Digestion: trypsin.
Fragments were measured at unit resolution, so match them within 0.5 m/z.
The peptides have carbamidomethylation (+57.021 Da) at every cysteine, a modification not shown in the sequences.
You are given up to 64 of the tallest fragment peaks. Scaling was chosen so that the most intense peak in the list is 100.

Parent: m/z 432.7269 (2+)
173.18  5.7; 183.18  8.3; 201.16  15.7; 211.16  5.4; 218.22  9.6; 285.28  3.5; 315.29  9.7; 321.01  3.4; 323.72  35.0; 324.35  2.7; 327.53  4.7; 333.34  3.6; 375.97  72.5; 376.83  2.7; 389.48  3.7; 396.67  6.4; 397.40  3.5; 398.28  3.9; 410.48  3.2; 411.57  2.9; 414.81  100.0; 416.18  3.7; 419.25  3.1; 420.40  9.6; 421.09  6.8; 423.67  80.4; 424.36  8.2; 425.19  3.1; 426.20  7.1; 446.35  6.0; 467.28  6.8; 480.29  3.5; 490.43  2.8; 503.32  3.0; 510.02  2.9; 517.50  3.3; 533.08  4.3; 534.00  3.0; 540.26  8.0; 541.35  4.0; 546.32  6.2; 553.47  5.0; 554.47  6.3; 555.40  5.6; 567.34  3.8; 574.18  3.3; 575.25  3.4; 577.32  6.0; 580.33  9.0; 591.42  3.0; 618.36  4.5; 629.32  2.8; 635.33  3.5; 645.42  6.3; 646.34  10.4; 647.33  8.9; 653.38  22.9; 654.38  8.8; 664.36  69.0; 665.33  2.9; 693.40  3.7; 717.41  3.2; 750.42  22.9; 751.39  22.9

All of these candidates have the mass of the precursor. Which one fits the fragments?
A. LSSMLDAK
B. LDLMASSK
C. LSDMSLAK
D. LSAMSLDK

A
b and y ions matched in the spectrum: 10 for A, 3 for B, 7 for C and 5 for D.

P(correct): 0.99
What each peak is: 423.67 -> prec-H2O^2+, 375.97 -> y7^2+, 664.36 -> y6, 323.72 -> y6-H2O^2+, 751.39 -> y7, 201.16 -> b2, 646.34 -> y6-H2O, 218.22 -> y2, 183.18 -> b2-H2O, 577.32 -> y5, 446.35 -> y4, 173.18 -> a2, 419.25 -> b4, 665.33 -> y6 isotope, 629.32 -> b6-H2O